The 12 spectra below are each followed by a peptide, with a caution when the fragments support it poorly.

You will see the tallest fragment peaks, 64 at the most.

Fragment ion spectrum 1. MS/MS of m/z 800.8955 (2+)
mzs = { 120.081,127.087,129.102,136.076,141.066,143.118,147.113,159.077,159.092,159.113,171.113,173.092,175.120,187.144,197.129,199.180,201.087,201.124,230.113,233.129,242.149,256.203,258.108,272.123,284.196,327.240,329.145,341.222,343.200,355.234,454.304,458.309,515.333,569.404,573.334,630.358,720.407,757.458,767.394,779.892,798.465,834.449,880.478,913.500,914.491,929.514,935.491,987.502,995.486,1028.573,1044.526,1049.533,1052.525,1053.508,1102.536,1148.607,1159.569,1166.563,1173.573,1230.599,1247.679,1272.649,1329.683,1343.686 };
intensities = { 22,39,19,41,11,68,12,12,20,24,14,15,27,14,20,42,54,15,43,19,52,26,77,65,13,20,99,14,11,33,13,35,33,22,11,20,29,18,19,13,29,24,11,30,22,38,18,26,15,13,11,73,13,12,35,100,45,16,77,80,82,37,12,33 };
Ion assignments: 175.120 -> y1; 230.113 -> a2; 242.149 -> internal AVA; 258.108 -> b2; 284.196 -> internal GLI; 329.145 -> b3; 458.309 -> y4; 573.334 -> y5; 757.458 -> y7; 987.502 -> y9; 1102.536 -> y10; 1173.573 -> y11; 1272.649 -> y12; 1343.686 -> y13
Best match: (cam)-AEAVADDDALDGLIR (confidence 30%); else AE(cam)AVADDDALDGLIR (confidence 25%); else AEAVADDD(cam)ALDGLIR (confidence 15%)

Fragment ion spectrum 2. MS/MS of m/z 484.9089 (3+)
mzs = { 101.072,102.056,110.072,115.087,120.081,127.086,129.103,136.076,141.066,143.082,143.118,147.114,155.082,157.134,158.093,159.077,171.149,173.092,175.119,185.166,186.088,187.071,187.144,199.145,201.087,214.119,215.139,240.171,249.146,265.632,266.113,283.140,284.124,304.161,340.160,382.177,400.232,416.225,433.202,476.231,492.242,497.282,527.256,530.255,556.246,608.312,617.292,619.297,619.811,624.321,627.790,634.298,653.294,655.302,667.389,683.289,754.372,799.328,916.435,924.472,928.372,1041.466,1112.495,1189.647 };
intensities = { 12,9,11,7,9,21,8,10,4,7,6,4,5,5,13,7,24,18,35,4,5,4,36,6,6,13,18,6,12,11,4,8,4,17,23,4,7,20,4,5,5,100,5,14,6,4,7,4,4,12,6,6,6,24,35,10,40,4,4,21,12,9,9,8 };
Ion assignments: 101.072 -> imm Q; 102.056 -> imm E; 110.072 -> imm H; 158.093 -> y1-NH3; 171.149 -> a2; 175.119 -> y1; 199.145 -> b2; 304.161 -> y2; 556.246 -> y4; 627.790 -> y11 2+; 799.328 -> y6; 928.372 -> y7; 1041.466 -> y8; 1112.495 -> y9
Best match: VVAAAIEQN(deam)HDER (confidence 65%); else VVAAAIEQ(deam)NHDER (confidence 30%)

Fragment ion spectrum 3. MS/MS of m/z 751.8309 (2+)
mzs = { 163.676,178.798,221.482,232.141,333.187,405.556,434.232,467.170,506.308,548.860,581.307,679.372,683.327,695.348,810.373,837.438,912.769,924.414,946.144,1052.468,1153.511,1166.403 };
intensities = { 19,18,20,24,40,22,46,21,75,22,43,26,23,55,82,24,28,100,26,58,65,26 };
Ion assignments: 232.141 -> y2; 333.187 -> y3; 434.232 -> y4; 581.307 -> y5; 695.348 -> y6; 810.373 -> y7; 924.414 -> y8; 1052.468 -> y9; 1153.511 -> y10
Best match: TTM(ox)TQNN(deam)NFTTGR (confidence 90%); else TTM(ox)TQNNN(deam)FTTGR (confidence 5%)
Calculated mass: 1501.6467 Da
Mass error: +0.3 ppm
Matched intensity: 60%
Residues the ladder does not order: T1-M3, G12-R13

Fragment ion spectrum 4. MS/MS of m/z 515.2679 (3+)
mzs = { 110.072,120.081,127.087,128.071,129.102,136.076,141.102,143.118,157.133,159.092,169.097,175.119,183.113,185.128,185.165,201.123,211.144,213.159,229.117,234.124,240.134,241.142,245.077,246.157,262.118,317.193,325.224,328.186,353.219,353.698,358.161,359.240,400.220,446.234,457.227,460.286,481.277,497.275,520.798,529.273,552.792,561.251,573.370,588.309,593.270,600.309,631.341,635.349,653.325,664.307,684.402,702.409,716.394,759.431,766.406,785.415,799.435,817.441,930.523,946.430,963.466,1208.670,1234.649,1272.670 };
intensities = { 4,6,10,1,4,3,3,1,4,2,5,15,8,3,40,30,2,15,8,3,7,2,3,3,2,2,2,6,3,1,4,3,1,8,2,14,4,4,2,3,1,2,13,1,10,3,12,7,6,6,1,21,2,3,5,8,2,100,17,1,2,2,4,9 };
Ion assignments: 175.119 -> y1; 201.123 -> a2; 229.117 -> b2; 246.157 -> y2; 317.193 -> y3; 446.234 -> y4; 529.273 -> y5-CH4SO; 593.270 -> y5; 600.309 -> y6-CH4SO; 664.307 -> y6; 946.430 -> y8-NH3; 963.466 -> y8
Best match: EVPAAIQK(carb)AM(ox)EAAR (confidence 35%); else (carb)-EVPAAIQKAM(ox)EAAR (confidence 35%)

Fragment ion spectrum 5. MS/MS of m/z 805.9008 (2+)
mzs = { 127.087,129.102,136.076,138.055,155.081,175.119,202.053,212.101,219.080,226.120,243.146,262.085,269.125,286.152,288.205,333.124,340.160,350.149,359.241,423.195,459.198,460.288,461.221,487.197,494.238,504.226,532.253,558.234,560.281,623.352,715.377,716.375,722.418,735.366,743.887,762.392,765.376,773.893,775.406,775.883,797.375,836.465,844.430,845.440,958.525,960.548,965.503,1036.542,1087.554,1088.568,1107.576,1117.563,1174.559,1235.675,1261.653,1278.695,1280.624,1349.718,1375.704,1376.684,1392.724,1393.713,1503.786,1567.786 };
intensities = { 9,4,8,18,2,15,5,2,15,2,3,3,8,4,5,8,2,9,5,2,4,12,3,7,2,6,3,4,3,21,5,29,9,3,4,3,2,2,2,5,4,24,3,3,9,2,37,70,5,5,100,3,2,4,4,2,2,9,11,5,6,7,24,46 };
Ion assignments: 136.076 -> imm Y; 155.081 -> b2-CH4SO; 175.119 -> y1; 219.080 -> b2; 243.146 -> internal K(carb)A; 262.085 -> internal M(ox)N; 269.125 -> b3-CH4SO; 286.152 -> internal NK(carb); 288.205 -> y2; 333.124 -> b3; 359.241 -> y3; 460.288 -> y4; 487.197 -> b4-NH3; 504.226 -> b4; 558.234 -> b5-NH3; 623.352 -> y5; 722.418 -> y6; 836.465 -> y7; 965.503 -> y8; 1036.542 -> y9; 1107.576 -> y10; 1261.653 -> y11-NH3; 1278.695 -> y11; 1375.704 -> y12-NH3; 1392.724 -> y12
Best match: AM(ox)NK(carb)AAENVYTAIR (confidence 90%)
Calculated mass: 1609.7882 Da
Mass error: -0.7 ppm
Matched intensity: 60%
Residues the ladder does not order: A1-M2

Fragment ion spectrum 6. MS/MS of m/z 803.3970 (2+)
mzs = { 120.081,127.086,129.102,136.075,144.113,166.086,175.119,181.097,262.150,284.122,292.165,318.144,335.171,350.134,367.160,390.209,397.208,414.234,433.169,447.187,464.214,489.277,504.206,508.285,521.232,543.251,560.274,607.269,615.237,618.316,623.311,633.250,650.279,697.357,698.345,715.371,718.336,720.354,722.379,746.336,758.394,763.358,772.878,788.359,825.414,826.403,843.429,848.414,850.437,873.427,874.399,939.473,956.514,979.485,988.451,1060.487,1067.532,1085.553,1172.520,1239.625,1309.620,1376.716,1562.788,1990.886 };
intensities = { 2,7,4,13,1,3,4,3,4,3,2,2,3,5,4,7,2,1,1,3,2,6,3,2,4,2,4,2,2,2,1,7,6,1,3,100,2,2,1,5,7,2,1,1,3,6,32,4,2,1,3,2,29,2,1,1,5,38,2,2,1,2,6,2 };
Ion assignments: 136.075 -> imm Y; 175.119 -> y1; 262.150 -> y2; 335.171 -> internal YK(carb); 350.134 -> b3; 390.209 -> y3; 414.234 -> internal K(carb)EL; 464.214 -> internal YK(carb)E; 489.277 -> y4; 504.206 -> b4-NH3; 521.232 -> b4; 618.316 -> y5; 633.250 -> b5-NH3; 650.279 -> b5; 697.357 -> y6-H2O; 698.345 -> y6-NH3; 715.371 -> y6; 746.336 -> b6-NH3; 763.358 -> b6; 825.414 -> y7-H2O; 826.403 -> y7-NH3; 843.429 -> y7; 874.399 -> b7-NH3; 956.514 -> y8; 1085.553 -> y9; 1239.625 -> y10-NH3
Best match: ADYK(carb)ELQPEVQSR (confidence 90%)
Calculated mass: 1604.7794 Da
Mass error: -0.0 ppm
Matched intensity: 76%
Residues the ladder does not order: A1-Y3

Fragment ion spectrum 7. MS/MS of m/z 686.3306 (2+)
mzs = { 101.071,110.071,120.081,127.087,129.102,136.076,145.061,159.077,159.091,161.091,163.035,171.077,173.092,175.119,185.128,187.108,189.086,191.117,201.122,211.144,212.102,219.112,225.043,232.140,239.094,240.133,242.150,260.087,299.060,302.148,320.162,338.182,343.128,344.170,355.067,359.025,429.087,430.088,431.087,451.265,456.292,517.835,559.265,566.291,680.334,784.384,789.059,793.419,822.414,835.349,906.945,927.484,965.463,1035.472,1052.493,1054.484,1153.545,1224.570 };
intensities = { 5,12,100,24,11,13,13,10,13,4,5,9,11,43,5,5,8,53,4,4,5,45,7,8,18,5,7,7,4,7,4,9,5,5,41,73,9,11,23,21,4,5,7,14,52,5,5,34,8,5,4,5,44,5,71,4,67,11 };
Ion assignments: 120.081 -> imm F; 136.076 -> imm Y; 161.091 -> internal TS-CO; 171.077 -> internal TS-H2O; 173.092 -> internal AT; 175.119 -> y1; 189.086 -> internal TS; 191.117 -> a2; 219.112 -> b2; 260.087 -> internal SD(cam); 302.148 -> b3-H2O; 320.162 -> b3; 338.182 -> y2; 451.265 -> y3; 566.291 -> y4; 680.334 -> y5; 793.419 -> y6; 965.463 -> y7; 1035.472 -> y8-NH3; 1052.493 -> y8; 1153.545 -> y9
Best match: FATSD(cam)LNDLYR (confidence 90%)
Calculated mass: 1370.6466 Da
Mass error: +0.0 ppm
Matched intensity: 61%
Residues the ladder does not order: F1-A2

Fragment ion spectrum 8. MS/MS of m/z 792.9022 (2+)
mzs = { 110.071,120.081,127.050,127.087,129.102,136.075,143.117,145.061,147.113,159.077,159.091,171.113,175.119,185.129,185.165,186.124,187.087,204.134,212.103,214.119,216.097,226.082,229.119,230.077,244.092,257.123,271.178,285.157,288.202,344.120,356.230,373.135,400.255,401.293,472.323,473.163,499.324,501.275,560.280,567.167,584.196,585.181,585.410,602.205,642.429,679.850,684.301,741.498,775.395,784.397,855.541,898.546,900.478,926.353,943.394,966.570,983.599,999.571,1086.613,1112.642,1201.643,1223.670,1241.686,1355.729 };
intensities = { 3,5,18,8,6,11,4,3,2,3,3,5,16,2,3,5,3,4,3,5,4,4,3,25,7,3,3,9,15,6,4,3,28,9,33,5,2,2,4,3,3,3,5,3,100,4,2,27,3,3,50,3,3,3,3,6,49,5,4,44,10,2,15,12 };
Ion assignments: 143.117 -> internal GI-CO; 171.113 -> internal GI; 175.119 -> y1; 185.129 -> internal IA; 186.124 -> internal NV-CO; 214.119 -> internal NV; 216.097 -> internal NE-CO; 226.082 -> internal NE-H2O; 230.077 -> b2; 244.092 -> internal NE; 271.178 -> y2-NH3; 288.202 -> y2; 344.120 -> b3; 373.135 -> internal NEE; 472.323 -> y4; 473.163 -> b4; 584.196 -> b5-H2O; 585.181 -> b5-NH3; 585.410 -> y5; 602.205 -> b5; 642.429 -> y6; 741.498 -> y7; 855.541 -> y8; 926.353 -> b8-NH3; 966.570 -> y9-NH3; 983.599 -> y9; 1112.642 -> y10; 1223.670 -> y11-H2O; 1241.686 -> y11; 1355.729 -> y12
Best match: GD(cam)NEEQNVGIALLR (confidence 50%); else (cam)-GDNEEQNVGIALLR (confidence 25%)

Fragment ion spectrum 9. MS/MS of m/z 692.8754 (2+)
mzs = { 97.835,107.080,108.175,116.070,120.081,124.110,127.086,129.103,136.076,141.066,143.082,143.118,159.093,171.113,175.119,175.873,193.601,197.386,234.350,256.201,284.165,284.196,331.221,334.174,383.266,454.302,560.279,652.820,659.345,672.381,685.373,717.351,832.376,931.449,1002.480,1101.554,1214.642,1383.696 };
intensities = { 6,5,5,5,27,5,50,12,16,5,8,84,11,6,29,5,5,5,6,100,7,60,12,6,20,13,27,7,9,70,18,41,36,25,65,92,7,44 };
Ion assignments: 143.118 -> a1; 171.113 -> b1; 175.119 -> y1; 256.201 -> a2; 284.196 -> b2; 383.266 -> b3; 454.302 -> b4; 717.351 -> y7; 832.376 -> y8; 931.449 -> y9; 1002.480 -> y10; 1101.554 -> y11; 1214.642 -> y12
Best match: (cam)-ILVAVDGSPVSDR (confidence 80%)

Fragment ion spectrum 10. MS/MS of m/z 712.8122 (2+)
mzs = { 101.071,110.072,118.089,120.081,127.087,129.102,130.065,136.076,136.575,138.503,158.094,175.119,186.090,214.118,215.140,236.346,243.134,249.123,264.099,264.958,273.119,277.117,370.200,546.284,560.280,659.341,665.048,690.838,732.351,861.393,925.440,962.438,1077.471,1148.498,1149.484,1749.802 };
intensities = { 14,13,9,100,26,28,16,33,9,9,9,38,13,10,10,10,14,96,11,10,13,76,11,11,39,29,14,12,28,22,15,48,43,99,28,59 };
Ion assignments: 120.081 -> imm F; 158.094 -> y1-NH3; 175.119 -> y1; 215.140 -> internal EL-CO; 243.134 -> internal EL; 249.123 -> a2; 277.117 -> b2; 546.284 -> y4; 732.351 -> y5; 861.393 -> y6; 962.438 -> y7; 1077.471 -> y8; 1148.498 -> y9
Best match: FEADTEE(cam)ELER (confidence 65%)

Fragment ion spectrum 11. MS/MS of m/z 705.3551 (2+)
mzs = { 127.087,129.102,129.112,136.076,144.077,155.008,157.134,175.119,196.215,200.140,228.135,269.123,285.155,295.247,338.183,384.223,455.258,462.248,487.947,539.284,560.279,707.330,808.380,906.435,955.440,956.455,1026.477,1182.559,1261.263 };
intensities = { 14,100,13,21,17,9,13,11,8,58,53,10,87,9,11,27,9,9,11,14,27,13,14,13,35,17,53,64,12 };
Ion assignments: 129.102 -> a1; 129.112 -> imm R; 175.119 -> y1; 200.140 -> a2; 228.135 -> b2; 285.155 -> b3; 384.223 -> b4; 455.258 -> b5; 707.330 -> y7; 808.380 -> y8; 955.440 -> y9; 1026.477 -> y10; 1182.559 -> y12
Best match: (cam)-VAGVAFTGSTDTAR (confidence 65%)

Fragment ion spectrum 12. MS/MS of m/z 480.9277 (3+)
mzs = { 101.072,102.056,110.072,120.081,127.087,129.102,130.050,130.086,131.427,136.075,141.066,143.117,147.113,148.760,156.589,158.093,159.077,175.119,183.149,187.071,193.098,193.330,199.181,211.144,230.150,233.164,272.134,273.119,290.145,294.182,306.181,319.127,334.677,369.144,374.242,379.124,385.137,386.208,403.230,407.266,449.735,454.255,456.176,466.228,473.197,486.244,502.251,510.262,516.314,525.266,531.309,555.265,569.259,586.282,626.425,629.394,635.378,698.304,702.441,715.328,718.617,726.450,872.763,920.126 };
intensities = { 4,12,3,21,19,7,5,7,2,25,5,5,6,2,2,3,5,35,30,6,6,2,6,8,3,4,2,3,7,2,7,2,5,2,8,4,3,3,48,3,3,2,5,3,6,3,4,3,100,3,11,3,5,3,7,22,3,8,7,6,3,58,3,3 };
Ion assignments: 102.056 -> imm E; 158.093 -> y1-NH3; 159.077 -> a2; 175.119 -> y1; 183.149 -> internal PI-CO; 187.071 -> b2; 211.144 -> internal PI; 272.134 -> y2-H2O; 273.119 -> y2-NH3; 290.145 -> y2; 386.208 -> y3-NH3; 403.230 -> y3; 456.176 -> b4-NH3; 473.197 -> b4; 516.314 -> y4; 569.259 -> b5-NH3; 586.282 -> b5; 629.394 -> y5; 698.304 -> b6-NH3; 715.328 -> b6; 726.450 -> y6
Best match: ADDK(carb)LEPIILDR (confidence 90%)
Calculated mass: 1439.7620 Da
Mass error: -0.5 ppm
Matched intensity: 62%
Residues the ladder does not order: A1-D2, D3-K4

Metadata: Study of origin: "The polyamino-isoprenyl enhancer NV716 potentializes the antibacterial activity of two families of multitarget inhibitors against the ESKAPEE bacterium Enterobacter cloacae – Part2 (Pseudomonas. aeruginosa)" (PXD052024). The sample analysed here came from Pseudomonas aeruginosa BWHPSA046. Peptides were produced with trypsin as the protease. The experiment used Q Exactive Plus as its mass spectrometer. Fragment peaks have been charge-reduced to 1+ wherever their charge could be determined.